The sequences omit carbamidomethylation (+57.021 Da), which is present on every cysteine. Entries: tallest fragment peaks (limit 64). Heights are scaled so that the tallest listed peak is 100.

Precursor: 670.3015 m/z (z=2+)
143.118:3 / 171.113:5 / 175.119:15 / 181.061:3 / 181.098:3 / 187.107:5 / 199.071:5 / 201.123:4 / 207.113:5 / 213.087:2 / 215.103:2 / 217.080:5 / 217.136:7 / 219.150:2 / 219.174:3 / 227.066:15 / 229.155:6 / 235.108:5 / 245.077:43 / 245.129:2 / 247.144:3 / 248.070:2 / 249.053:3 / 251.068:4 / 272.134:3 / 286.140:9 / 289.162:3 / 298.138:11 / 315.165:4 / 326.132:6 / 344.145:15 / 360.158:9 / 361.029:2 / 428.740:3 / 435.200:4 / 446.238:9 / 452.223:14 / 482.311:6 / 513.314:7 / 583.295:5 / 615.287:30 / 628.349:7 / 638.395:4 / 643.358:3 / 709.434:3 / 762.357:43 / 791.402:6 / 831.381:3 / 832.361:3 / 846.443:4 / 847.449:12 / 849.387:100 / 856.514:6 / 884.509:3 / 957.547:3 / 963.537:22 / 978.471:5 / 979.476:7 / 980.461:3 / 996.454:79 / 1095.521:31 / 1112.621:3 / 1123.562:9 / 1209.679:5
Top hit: EDVFSFYYNR
Probability: 0.99
Also possible: none
Calculated mass: 1338.5881 Da | Matched intensity: 66% | Protein match: Renin (REN, P00797) | Position in protein: 221-230 | Protein's organism: Homo sapiens | Measured neutral mass: 1338.588 Da
Ions assigned: y_1 = 175.119, internal-DV-CO = 187.107, internal-FS-CO = 207.113, internal-DV = 215.103, a_2 = 217.080, internal-VF-CO = 219.150, b_2-H2O = 227.066, internal-FS = 235.108, b_2 = 245.077, internal-VF = 247.144, y_2-NH3 = 272.134, y_2 = 289.162, b_3-H2O = 326.132, b_3 = 344.145, y_3-NH3 = 435.200, y_3 = 452.223, y_4 = 615.287, y_5 = 762.357, y_6-H2O = 831.381, y_6-NH3 = 832.361, y_6 = 849.387, y_7 = 996.454, y_8 = 1095.521

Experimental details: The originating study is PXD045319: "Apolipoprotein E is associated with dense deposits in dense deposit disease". Sample from Homo sapiens. The study compares the glomerular proteome of two forms of C3 glomerulopathy, dense deposit disease and C3 glomerulonephritis, to explain why deposits appear dense only in dense deposit disease. Glomeruli were laser-microdissected from kidney biopsies of patient cases and controls and analysed by label-free LC-MS/MS. Experimental condition: material: laser-microdissected glomeruli (FFPE kidney biopsy); clinical group: C3 glomerulonephritis. enzyme=trypsin.